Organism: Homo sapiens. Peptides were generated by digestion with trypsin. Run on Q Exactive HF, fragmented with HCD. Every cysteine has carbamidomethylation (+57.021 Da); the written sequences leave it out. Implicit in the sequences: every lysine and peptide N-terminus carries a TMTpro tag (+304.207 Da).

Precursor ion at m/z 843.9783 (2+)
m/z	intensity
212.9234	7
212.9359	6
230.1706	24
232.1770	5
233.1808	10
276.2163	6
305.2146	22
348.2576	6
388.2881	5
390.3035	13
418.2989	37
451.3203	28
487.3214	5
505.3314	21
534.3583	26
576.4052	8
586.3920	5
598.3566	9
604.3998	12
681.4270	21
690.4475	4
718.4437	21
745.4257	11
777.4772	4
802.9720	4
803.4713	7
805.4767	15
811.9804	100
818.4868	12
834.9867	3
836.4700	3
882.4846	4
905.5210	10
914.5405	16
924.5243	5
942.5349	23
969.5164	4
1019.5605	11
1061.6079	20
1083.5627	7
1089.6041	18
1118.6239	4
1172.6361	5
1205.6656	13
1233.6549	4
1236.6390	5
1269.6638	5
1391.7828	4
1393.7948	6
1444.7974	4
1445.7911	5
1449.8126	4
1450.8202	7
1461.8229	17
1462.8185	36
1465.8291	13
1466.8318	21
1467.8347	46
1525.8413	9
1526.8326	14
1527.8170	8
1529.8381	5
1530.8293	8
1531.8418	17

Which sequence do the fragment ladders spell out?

With m/z 843.9783 and charge 2+, the precursor has a neutral mass of 1685.942 Da.

y series, C-terminal residue first, counted from water plus a proton (19.018):
y1 451.3203: +432.3025 = K(+304.21)
y2 598.3566: +147.0363 = M(+15.99)
y3 745.4257: +147.0691 = F
y4 882.4846: +137.0589 = H
y5 969.5164: +87.0318 = S
y6 1083.5627: +114.0463 = N
y8 1269.6638: +186.1011 = maybe S + V; order not shown
From the final y ion to the whole peptide (MH+): 417.29 = L/I with the terminal +304.21

Stepping through the b ions from the N-terminus, beginning from a proton (1.007):
b1 418.2989: +417.2916 = L/I with the terminal +304.21
b2 505.3314: +87.0325 = S
b3 604.3998: +99.0684 = V
b4 718.4437: +114.0439 = N
b5 805.4767: +87.0330 = S
b6 942.5349: +137.0582 = H
b7 1089.6041: +147.0692 = F
b8 1236.6390: +147.0349 = M(+15.99)
What remains between the final b ion and the whole peptide (MH+, less water)? 432.30 = K(+304.21)

So the match is LSVNSHFM[+15.9949]K, and its mass works out to 1685.942 Da. Telling L from I takes more than these masses.

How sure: very high
Peak identities: 451.32 y1; 598.36 y2; 745.43 y3; 882.48 y4; 969.52 y5; 1083.56 y6; 1269.66 y8; 418.30 b1; 505.33 b2; 604.40 b3; 718.44 b4; 805.48 b5; 942.53 b6; 1089.60 b7; 1236.64 b8; 534.36 y2-CH4SO; 681.43 y3-CH4SO; 818.49 y4-CH4SO; 905.52 y5-CH4SO; 1019.56 y6-CH4SO; 1118.62 y7-CH4SO; 1205.67 y8-CH4SO; 487.32 b2-H2O; 586.39 b3-H2O; 924.52 b6-H2O; 1172.64 b8-CH4SO; 390.30 a1; 576.41 a3; 690.45 a4; 777.48 a5; 914.54 a6; 1061.61 a7; 811.98 parent-CH4SO++; 305.21 intact tag